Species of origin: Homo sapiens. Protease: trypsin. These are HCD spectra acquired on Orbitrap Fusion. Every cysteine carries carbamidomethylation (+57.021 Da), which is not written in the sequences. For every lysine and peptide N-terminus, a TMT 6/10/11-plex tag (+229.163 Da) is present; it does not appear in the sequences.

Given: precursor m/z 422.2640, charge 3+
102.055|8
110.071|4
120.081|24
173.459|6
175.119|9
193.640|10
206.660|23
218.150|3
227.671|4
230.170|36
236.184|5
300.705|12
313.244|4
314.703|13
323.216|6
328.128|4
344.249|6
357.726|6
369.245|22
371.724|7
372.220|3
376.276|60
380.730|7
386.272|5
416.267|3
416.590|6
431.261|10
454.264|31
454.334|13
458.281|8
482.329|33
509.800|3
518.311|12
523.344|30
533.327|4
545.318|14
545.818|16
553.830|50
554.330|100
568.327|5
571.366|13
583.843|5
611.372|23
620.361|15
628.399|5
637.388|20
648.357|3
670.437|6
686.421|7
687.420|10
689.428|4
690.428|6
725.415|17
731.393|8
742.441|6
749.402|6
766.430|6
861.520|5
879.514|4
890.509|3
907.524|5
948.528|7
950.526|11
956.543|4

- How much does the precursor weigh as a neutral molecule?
  The expression (m/z − 1.00728) × 3 evaluates to 1263.770 Da.

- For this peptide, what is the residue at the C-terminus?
  It is lysine (K).

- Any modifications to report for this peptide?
  The answer is no.

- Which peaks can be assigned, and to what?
  376.276 (y1 +K), 523.344 (y2 +F), 637.388 (y4 +GG), 879.514 (y6 +EI), 386.272 (b1 +R), 193.640 (b1^2+), 628.399 (b3 +EI), 314.703 (b3^2+), 742.441 (b5 +GG), 371.724 (b5^2+), 620.361 (y4-NH3), 611.372 (b3-NH3), 725.415 (b5-NH3), 416.590 (prec-NH3^3+), 102.055 (immonium E), 120.081 (immonium F), 230.170 (intact tag)

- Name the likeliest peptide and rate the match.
    REIGGFK | 85%
  RIEGGFK | 5%
These differ by one swap of neighbours.

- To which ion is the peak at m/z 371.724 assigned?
  The ion at m/z 371.724 is b5^2+, corresponding to the first 5 residues (REIGG), charge 2+.

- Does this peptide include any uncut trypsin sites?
  n = 1; after R1.

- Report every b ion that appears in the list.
  b1, b3 and b5.

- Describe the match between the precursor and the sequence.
  With a calculated m/z of 422.2641, the error comes to -0.3 ppm.